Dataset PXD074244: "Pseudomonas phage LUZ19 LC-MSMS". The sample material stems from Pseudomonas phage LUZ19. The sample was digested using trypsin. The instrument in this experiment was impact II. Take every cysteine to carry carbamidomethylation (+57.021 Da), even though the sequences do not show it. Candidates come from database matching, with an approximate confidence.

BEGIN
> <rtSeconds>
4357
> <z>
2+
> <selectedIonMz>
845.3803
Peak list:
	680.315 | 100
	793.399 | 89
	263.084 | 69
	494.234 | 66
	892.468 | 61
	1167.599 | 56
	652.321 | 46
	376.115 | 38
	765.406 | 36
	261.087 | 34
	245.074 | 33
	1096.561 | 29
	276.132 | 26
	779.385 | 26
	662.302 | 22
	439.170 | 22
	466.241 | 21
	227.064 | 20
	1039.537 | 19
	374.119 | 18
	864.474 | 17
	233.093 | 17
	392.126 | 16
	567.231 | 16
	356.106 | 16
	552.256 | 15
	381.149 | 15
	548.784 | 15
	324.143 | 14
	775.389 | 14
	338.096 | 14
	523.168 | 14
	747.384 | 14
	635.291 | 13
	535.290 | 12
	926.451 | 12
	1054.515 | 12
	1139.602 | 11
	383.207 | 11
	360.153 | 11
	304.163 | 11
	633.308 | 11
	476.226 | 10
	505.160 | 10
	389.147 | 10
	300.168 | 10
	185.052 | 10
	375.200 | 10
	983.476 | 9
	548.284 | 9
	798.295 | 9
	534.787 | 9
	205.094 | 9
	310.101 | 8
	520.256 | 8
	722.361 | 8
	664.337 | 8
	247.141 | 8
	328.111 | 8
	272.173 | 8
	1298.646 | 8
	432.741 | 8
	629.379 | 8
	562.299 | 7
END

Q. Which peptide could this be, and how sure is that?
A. LGAN(+0.98)HWIVFGAMEDE, 95%

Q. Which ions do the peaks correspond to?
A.
- 263.084: y2 +DE
- 392.126: y3 +E
- 523.168: y4 +M
- 798.295: y7 +FGA
- 494.234: b5
- 680.315: b6 +W
- 793.399: b7 +I
- 892.468: b8 +V
- 1039.537: b9 +F
- 1096.561: b10 +G
- 548.784: b10++
- 1167.599: b11 +A
- 1298.646: b12 +M
- 245.074: y2-H2O
- 374.119: y3-H2O
- 505.160: y4-H2O
- 476.226: b5-H2O
- 662.302: b6-H2O
- 775.389: b7-H2O
- 466.241: a5
- 652.321: a6
- 765.406: a7
- 864.474: a8
- 1139.602: a11
- 276.132: internal FGA
- 304.163: internal VFG
- 324.143: internal HW
- 375.200: internal VFGA
- 376.115: internal MED
- 381.149: internal GAN(+0.98)H
- 389.147: internal GAME
- 439.170: internal N(+0.98)HW
- 552.256: internal N(+0.98)HWI

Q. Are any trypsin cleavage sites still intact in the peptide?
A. It has none.

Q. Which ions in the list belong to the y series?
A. y2, y3, y4 and y7.

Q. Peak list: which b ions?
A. b5, b6, b7, b8, b9, b10, b11 and b12.

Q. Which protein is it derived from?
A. Phage particle protein (gp38, A9J7C7), residues 237 to 251.